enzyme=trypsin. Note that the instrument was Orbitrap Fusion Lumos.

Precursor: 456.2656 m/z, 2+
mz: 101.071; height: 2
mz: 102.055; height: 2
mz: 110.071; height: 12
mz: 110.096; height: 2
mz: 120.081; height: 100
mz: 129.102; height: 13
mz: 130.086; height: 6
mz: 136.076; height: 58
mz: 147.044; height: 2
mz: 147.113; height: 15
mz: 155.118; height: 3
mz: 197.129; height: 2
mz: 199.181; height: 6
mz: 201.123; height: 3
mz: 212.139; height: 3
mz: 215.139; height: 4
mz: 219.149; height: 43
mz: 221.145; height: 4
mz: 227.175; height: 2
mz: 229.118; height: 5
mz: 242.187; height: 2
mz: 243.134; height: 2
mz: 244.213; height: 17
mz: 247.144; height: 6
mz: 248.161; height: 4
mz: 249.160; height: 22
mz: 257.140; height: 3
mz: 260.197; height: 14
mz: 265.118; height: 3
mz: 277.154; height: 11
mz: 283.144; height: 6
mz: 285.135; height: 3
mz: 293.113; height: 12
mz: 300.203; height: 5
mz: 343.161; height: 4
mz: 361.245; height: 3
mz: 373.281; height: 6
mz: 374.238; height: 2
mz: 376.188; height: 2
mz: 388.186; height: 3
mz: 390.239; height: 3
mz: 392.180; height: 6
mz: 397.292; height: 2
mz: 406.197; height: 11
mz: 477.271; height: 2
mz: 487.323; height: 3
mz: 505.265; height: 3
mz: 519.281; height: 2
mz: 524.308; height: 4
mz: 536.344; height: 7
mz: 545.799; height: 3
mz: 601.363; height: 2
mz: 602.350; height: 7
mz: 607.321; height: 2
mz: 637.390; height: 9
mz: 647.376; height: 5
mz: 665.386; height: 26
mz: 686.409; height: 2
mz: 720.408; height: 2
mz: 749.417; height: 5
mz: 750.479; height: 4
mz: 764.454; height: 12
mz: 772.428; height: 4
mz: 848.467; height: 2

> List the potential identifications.
1. FVEYLLK (very high)

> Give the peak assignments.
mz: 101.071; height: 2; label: n/a
mz: 102.055; height: 2; label: immonium E
mz: 110.071; height: 12; label: n/a
mz: 110.096; height: 2; label: n/a
mz: 120.081; height: 100; label: immonium F
mz: 129.102; height: 13; label: y1-H2O
mz: 130.086; height: 6; label: y1-NH3
mz: 136.076; height: 58; label: immonium Y
mz: 147.044; height: 2; label: n/a
mz: 147.113; height: 15; label: y1
mz: 155.118; height: 3; label: n/a
mz: 197.129; height: 2; label: n/a
mz: 199.181; height: 6; label: int(LL-CO)
mz: 201.123; height: 3; label: int(VE-CO)
mz: 212.139; height: 3; label: n/a
mz: 215.139; height: 4; label: n/a
mz: 219.149; height: 43; label: a2
mz: 221.145; height: 4; label: n/a
mz: 227.175; height: 2; label: int(LL)
mz: 229.118; height: 5; label: int(VE)
mz: 242.187; height: 2; label: y2-H2O
mz: 243.134; height: 2; label: n/a
mz: 244.213; height: 17; label: n/a
mz: 247.144; height: 6; label: b2
mz: 248.161; height: 4; label: n/a
mz: 249.160; height: 22; label: int(YL-CO)
mz: 257.140; height: 3; label: n/a
mz: 260.197; height: 14; label: y2
mz: 265.118; height: 3; label: int(EY-CO)
mz: 277.154; height: 11; label: int(YL)
mz: 283.144; height: 6; label: n/a
mz: 285.135; height: 3; label: n/a
mz: 293.113; height: 12; label: int(EY)
mz: 300.203; height: 5; label: n/a
mz: 343.161; height: 4; label: n/a
mz: 361.245; height: 3; label: n/a
mz: 373.281; height: 6; label: y3
mz: 374.238; height: 2; label: n/a
mz: 376.188; height: 2; label: b3
mz: 388.186; height: 3; label: int(EYL-H2O)
mz: 390.239; height: 3; label: int(YLL)
mz: 392.180; height: 6; label: int(VEY)
mz: 397.292; height: 2; label: n/a
mz: 406.197; height: 11; label: int(EYL)
mz: 477.271; height: 2; label: n/a
mz: 487.323; height: 3; label: n/a
mz: 505.265; height: 3; label: int(VEYL)
mz: 519.281; height: 2; label: int(EYLL)
mz: 524.308; height: 4; label: n/a
mz: 536.344; height: 7; label: y4
mz: 545.799; height: 3; label: n/a
mz: 601.363; height: 2; label: n/a
mz: 602.350; height: 7; label: n/a
mz: 607.321; height: 2; label: n/a
mz: 637.390; height: 9; label: n/a
mz: 647.376; height: 5; label: y5-H2O
mz: 665.386; height: 26; label: y5
mz: 686.409; height: 2; label: n/a
mz: 720.408; height: 2; label: n/a
mz: 749.417; height: 5; label: n/a
mz: 750.479; height: 4; label: n/a
mz: 764.454; height: 12; label: y6
mz: 772.428; height: 4; label: n/a
mz: 848.467; height: 2; label: n/a
Probable co-eluting peptide: YFDINLK (2+), giving y3 374.238, y4 487.323, y5 602.350, y6 749.417